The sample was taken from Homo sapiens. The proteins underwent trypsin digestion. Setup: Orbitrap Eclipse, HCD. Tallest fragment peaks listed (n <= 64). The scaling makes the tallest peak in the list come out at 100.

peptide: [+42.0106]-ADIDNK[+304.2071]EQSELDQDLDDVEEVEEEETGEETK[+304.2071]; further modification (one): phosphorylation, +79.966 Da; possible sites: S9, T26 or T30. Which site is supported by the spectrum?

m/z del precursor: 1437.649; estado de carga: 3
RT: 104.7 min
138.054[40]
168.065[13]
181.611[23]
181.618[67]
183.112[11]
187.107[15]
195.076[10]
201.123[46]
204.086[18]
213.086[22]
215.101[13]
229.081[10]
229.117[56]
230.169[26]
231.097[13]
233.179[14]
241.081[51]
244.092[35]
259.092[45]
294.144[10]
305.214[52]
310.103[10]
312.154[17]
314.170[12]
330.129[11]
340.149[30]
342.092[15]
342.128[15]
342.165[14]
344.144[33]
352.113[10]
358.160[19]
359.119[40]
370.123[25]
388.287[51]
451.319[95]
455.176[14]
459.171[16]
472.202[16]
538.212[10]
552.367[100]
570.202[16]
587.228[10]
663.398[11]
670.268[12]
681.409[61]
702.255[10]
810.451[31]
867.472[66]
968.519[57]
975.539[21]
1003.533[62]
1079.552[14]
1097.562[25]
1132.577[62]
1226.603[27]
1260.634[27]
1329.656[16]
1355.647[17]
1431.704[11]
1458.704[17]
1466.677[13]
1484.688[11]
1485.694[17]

The observation of y_6 at 968.519, y_7 at 1097.562 and y_8 at 1226.603 is consistent with S9 and inconsistent with T26. It is S9, and not T30, that fits y_2 at 552.367, y_3 at 681.409 and y_5 at 867.472. The peptide is [+42.0106]-ADIDNK[+304.2071]EQS[+79.9663]ELDQDLDDVEEVEEEETGEETK[+304.2071]; the site is S9.

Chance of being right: 0.99
Peak assignments:
- 187.107: internal DV-CO
- 201.123: internal DI-CO
- 213.086: internal ET-H2O
- 215.101: internal DV
- 229.081: b_2
- 229.117: internal DI
- 231.097: internal ET
- 241.081: internal EE-H2O
- 244.092: internal DQ
- 259.092: internal EE
- 305.214: tag ion
- 314.170: a_3
- 330.129: internal DDV
- 340.149: internal ELD-H2O
- 342.165: b_3
- 344.144: internal DID
- 358.160: internal ELD
- 359.119: internal DQD
- 451.319: y_1
- 459.171: internal DLDD
- 472.202: internal LDQD
- 552.367: y_2
- 663.398: y_3-H2O
- 681.409: y_3
- 810.451: y_4
- 867.472: y_5
- 968.519: y_6
- 975.539: a_6
- 1003.533: b_6
- 1079.552: y_7-H2O
- 1097.562: y_7
- 1132.577: b_7
- 1226.603: y_8
- 1260.634: b_8
- 1329.656: b_9-H3PO4
- 1355.647: y_9
- 1458.704: b_10-H3PO4
- 1466.677: y_10-H2O
- 1484.688: y_10
- 1485.694: y_10 iso1